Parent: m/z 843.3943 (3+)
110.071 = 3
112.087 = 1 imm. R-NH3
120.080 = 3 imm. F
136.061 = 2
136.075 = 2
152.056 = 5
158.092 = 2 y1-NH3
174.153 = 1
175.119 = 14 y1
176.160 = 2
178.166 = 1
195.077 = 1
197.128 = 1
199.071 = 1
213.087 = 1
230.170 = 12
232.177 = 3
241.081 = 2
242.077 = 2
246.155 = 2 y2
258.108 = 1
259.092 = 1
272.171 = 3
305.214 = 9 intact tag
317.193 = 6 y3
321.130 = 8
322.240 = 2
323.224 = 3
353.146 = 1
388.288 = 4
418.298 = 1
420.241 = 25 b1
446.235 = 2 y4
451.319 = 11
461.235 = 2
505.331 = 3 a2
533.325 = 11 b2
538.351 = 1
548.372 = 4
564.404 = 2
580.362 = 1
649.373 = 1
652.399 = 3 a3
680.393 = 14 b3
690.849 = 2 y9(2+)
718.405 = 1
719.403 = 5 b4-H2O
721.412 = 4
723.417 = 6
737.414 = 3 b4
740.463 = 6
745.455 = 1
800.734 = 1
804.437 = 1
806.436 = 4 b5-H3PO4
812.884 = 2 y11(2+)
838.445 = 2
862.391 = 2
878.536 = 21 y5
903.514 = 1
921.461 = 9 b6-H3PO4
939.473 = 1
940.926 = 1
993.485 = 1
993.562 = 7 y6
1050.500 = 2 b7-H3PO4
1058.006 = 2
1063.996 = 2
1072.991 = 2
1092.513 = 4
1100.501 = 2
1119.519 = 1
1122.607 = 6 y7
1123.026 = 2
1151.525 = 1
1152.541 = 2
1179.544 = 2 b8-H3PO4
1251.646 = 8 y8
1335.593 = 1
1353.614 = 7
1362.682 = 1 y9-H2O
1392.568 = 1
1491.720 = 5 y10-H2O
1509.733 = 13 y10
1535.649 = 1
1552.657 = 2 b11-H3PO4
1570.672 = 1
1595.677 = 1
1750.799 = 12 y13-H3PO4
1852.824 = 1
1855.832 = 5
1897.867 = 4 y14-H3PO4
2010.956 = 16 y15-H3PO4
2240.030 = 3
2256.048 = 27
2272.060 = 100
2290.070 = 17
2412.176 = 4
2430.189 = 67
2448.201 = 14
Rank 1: [TMTpro]-DLFGS[Phospho]DEEEEDK[TMTpro]EAAR (0.99)
Modifications: a TMTpro tag on the N-terminus, phosphorylation on S5 and a TMTpro tag on K12
Formula: C91[13C]14H165N22[15N]4O43P
Calculated monoisotopic mass: 2527.1613 Da
Precursor mass error: -0.1 ppm
Cleavages seen: 15 of 15
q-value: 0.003
Protein's organism: Mus musculus
Observed mass: 2527.161 Da
Residues the ladder does not order: none

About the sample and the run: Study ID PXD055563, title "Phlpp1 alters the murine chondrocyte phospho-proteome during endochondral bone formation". The sample was obtained from Mus musculus. The sample: material: chondrocytes; extract: phosphopeptide enriched (Fe-NTA); fraction: 09. Protease for the digest: trypsin. The instrument in this experiment was Orbitrap Fusion Lumos.